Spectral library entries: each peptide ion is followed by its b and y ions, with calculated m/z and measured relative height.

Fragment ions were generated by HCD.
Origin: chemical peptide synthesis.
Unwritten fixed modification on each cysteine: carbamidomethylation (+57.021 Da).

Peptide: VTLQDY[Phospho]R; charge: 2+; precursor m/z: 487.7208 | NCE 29
mass=175.119, height=50 = y1
mass=201.123, height=300 = b2
mass=331.121, height=60 = y4²⁺
mass=387.663, height=200 = y5²⁺
mass=418.149, height=420 = y2
mass=438.187, height=70 = y6²⁺
mass=533.176, height=470 = y3
mass=661.234, height=310 = y4
mass=774.318, height=999 = y5
mass=875.366, height=490 = y6

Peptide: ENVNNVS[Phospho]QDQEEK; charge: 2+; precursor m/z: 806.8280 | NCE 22
mass=147.113, height=100 = y1
mass=244.093, height=250 = b2
mass=276.155, height=160 = y2
mass=343.161, height=230 = b3
mass=405.198, height=200 = y3
mass=457.204, height=170 = b4
mass=533.257, height=120 = y4
mass=571.247, height=80 = b5
mass=635.751, height=240 = y10²⁺
mass=648.284, height=210 = y5
mass=670.315, height=240 = b6
mass=685.285, height=240 = y11²⁺
mass=776.342, height=110 = y6
mass=943.340, height=999 = y7
mass=1042.409, height=240 = y8
mass=1080.399, height=100 = b9
mass=1156.452, height=260 = y9
mass=1270.495, height=350 = y10
mass=1369.563, height=80 = y11

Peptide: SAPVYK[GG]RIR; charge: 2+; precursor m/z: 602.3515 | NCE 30
mass=159.076, height=120 = b2
mass=175.119, height=340 = y1
mass=256.129, height=120 = b3
mass=288.203, height=70 = y2
mass=355.198, height=40 = b4
mass=425.256, height=70 = y5²⁺
mass=515.296, height=629 = b8²⁺
mass=523.317, height=999 = y7²⁺
mass=558.835, height=100 = y8²⁺
mass=686.442, height=30 = y4
mass=849.505, height=60 = y5
mass=916.500, height=90 = b7
mass=948.574, height=30 = y6
mass=1029.584, height=230 = b8
mass=1045.626, height=60 = y7

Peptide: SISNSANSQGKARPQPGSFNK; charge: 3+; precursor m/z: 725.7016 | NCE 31
mass=147.113, height=40 = y1
mass=201.123, height=280 = b2
mass=261.156, height=60 = y2
mass=288.155, height=70 = b3
mass=408.224, height=20 = y3
mass=489.230, height=40 = b5
mass=551.294, height=40 = y10²⁺
mass=552.278, height=20 = y5
mass=560.267, height=20 = b6
mass=643.852, height=70 = y12²⁺
mass=649.330, height=130 = y6
mass=699.858, height=20 = b14²⁺
mass=707.881, height=40 = y13²⁺
mass=751.397, height=140 = y14²⁺
mass=763.887, height=20 = b15²⁺
mass=808.419, height=250 = y15²⁺
mass=843.937, height=290 = y16²⁺
mass=874.442, height=80 = y8
mass=887.453, height=340 = y17²⁺
mass=944.475, height=250 = y18²⁺
mass=957.974, height=20 = b19²⁺
mass=987.991, height=999 = y19²⁺
mass=1014.996, height=20 = b20²⁺
mass=1030.543, height=30 = y9
mass=1101.580, height=60 = y10
mass=1286.696, height=50 = y12

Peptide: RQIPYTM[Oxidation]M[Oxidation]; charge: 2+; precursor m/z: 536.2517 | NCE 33
mass=166.053, height=500 = y1
mass=248.156, height=50 = b4²⁺
mass=285.167, height=260 = b2
mass=313.089, height=420 = y2
mass=398.251, height=999 = b3
mass=414.136, height=220 = y3
mass=577.200, height=40 = y4
mass=658.367, height=440 = b5
mass=674.252, height=230 = y5
mass=759.415, height=290 = b6
mass=906.450, height=140 = b7

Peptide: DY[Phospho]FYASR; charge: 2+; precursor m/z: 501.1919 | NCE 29
mass=175.119, height=120 = y1
mass=262.151, height=210 = y2
mass=333.188, height=539 = y3
mass=359.064, height=789 = b2
mass=496.251, height=779 = y4
mass=506.132, height=220 = b3
mass=643.320, height=999 = y5
mass=669.196, height=10 = b4
mass=886.349, height=70 = y6